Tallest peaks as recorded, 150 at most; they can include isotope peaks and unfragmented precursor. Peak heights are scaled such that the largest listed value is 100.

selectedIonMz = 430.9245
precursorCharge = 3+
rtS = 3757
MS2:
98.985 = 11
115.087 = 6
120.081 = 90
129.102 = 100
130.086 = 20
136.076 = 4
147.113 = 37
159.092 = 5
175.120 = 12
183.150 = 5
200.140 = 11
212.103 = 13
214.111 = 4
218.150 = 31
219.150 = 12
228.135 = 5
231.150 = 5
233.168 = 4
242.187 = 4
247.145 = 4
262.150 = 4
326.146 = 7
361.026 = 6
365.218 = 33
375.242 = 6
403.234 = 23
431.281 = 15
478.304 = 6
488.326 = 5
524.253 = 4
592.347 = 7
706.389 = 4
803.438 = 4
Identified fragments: 120.081 imm F, 129.102 y1-H2O, 130.086 y1-NH3, 147.113 y1, 200.140 y2-H2O, 212.103 internal PN, 218.150 y2, 219.150 internal VF-CO, 228.135 internal NL, 242.187 b2, 247.145 internal VF, 326.146 internal PNN, 365.218 y3, 375.242 internal KVF, 478.304 y4, 488.326 b4, 592.347 y5, 706.389 y6, 803.438 y7
Putative peptide: IKVFPNNLFAK - very strong
Monoisotopic mass: 1289.7496 Da
Error: +1.6 ppm
Matched intensity: 79%
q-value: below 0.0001
Measured neutral mass: 1289.752 Da
Order taken from the database: I1-K2, V3-F4

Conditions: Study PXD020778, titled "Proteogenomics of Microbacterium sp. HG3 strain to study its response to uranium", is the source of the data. The sample originates from Microbacterium sp. Sample details: strain: HG3. Digestion was done with trypsin. Note that the instrument was Q Exactive HF.